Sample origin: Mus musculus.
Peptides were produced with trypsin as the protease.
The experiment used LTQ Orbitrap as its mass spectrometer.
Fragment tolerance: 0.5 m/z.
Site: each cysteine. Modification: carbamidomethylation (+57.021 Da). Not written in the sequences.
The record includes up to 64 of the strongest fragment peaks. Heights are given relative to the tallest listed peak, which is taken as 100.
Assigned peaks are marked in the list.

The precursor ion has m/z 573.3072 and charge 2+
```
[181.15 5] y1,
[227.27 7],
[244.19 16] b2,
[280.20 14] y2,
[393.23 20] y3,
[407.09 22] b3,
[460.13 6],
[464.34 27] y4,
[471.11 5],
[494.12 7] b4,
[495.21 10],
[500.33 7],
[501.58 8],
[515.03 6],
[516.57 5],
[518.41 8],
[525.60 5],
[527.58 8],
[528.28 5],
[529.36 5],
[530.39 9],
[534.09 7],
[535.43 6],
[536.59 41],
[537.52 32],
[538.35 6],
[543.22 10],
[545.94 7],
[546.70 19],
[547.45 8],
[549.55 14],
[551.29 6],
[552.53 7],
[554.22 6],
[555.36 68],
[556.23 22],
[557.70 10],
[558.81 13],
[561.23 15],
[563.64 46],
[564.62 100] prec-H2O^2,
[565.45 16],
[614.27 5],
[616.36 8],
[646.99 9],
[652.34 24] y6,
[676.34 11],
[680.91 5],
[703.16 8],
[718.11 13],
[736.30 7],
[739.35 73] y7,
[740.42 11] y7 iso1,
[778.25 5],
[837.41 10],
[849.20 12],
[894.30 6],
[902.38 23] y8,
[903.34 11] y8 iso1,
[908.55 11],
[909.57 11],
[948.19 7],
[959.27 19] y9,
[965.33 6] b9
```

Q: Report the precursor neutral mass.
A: That works out to 1144.600 Da: (m/z − 1.00728) × 2.

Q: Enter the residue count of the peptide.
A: It has 10 residues.

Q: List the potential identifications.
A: WGYSSTAIVR[Label:13C(6)], probability 0.99

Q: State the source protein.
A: Lysosomal alpha-glucosidase (Gaa, P70699), residues 376 to 385.

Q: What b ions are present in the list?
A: b2, b3, b4 and b9.